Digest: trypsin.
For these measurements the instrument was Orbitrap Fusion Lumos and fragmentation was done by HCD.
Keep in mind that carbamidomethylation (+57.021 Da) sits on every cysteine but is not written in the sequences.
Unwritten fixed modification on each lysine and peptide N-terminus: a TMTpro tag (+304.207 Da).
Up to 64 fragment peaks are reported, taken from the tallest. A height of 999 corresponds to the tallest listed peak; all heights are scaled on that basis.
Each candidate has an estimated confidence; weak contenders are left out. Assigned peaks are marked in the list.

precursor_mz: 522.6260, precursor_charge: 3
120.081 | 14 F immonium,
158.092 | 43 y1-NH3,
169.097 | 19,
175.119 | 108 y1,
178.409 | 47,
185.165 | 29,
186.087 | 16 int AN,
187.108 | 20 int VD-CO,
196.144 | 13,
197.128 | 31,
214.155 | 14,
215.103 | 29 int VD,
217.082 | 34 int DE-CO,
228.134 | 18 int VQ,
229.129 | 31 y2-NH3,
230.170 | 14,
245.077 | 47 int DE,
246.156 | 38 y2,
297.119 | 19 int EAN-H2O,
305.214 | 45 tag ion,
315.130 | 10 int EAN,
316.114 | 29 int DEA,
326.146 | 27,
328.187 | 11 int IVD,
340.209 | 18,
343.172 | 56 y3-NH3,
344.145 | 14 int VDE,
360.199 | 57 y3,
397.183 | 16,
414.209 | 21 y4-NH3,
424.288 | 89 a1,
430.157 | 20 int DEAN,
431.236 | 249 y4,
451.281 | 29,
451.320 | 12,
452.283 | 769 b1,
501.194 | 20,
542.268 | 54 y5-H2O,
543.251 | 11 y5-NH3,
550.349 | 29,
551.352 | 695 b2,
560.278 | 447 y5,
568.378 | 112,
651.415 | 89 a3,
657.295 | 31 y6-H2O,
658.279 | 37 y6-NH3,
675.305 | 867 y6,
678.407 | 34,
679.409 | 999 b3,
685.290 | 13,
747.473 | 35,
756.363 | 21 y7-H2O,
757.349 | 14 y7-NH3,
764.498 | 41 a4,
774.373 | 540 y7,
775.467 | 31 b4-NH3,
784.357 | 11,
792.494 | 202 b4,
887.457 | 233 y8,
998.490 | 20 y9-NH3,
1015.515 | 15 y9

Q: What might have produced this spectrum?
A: FVQIVDEANAR
P(correct): 0.99
Could also be: -

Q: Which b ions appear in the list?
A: b1, b2, b3 and b4.

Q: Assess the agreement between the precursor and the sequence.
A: m/z calculated: 522.6251. Resulting error: +1.8 ppm.